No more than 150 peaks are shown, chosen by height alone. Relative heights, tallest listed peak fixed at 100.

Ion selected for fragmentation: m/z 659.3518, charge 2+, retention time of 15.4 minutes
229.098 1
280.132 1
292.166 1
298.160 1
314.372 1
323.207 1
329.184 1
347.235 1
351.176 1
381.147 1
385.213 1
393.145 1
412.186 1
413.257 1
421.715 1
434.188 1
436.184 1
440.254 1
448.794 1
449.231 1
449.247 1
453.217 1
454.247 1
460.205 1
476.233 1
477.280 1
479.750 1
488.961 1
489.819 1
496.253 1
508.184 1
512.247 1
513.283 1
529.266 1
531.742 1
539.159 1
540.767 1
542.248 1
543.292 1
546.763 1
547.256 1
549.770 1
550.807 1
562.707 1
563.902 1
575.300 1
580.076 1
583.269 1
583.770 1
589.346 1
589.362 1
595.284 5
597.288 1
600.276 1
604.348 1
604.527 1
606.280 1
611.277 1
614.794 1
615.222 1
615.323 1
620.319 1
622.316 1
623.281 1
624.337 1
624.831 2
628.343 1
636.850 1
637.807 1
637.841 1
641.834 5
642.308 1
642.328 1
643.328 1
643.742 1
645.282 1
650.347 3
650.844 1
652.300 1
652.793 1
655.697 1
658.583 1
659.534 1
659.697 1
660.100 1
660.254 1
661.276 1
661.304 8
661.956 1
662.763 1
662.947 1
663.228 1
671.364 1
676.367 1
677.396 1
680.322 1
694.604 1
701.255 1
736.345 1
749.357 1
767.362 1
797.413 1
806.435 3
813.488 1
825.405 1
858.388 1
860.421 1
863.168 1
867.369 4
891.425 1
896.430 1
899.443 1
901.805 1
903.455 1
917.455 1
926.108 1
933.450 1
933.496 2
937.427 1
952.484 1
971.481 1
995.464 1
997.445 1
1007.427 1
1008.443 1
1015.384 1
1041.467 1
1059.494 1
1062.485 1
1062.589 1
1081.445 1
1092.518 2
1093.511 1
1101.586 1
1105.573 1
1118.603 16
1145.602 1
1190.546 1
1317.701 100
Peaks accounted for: y3 = 347.24, b3 = 385.21, b7++ = 421.72, b4-NH3 = 496.25, b4 = 513.28, y9-H2O++ = 550.81, y5 = 589.36, y10-NH3++ = 615.32, b5 = 642.31, prec-H2O++ = 650.35, prec-H2O++ 13C = 650.84, b7-NH3 = 825.41, y8 = 933.50, b8 = 971.48, b9-NH3 = 1041.47, y9-NH3 = 1101.59, y9 = 1118.60, prec = 1317.70
Best match: AQK(cam)QESIESLK
Match probability: 40%
Other candidates: something else - 60%
Neutral mass: 1316.689 Da

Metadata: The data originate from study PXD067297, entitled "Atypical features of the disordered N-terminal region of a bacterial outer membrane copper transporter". Sampled organism(s): Caulobacter vibrioides NA1000. Sample conditions: strain: NA1000; medium: PYE. Protease used: trypsin. The spectra were recorded on timsTOF Pro.